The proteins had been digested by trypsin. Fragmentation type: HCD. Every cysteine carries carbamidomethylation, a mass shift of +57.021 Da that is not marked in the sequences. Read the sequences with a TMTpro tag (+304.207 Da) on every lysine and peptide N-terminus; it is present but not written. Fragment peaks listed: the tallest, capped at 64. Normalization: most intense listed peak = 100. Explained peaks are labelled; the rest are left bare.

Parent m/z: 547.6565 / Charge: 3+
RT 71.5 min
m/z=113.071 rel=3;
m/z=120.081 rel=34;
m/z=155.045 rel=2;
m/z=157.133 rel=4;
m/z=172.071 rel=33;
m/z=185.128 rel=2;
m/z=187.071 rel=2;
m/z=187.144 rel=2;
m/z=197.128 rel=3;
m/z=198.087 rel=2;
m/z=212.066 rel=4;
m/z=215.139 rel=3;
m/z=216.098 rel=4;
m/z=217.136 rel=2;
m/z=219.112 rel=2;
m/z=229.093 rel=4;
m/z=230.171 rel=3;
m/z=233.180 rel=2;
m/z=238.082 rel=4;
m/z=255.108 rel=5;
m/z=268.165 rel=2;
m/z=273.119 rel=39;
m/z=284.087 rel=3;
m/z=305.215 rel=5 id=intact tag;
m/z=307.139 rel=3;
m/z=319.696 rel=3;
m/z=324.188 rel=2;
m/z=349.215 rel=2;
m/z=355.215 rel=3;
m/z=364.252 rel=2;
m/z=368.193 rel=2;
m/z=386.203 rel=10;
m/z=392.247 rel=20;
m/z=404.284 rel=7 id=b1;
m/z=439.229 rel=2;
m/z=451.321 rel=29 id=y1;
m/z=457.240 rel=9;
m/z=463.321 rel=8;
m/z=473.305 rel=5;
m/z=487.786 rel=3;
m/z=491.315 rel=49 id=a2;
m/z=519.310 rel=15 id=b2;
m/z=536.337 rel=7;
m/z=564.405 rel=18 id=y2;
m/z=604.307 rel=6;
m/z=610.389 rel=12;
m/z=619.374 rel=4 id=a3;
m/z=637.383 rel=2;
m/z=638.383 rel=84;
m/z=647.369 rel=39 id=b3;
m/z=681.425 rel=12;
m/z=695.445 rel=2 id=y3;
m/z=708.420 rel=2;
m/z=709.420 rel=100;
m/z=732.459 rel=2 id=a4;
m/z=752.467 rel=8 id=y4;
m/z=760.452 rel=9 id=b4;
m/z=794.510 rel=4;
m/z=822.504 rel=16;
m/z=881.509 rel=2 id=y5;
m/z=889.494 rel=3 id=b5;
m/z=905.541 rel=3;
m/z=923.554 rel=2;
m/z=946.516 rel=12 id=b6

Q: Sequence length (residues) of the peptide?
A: Residues: 9.

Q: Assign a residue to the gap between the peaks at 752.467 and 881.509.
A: With a residue mass of 129.043, glutamate (E) matches the gap of 129.042.

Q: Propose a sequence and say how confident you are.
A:
1. VDQLEGMLK: 99%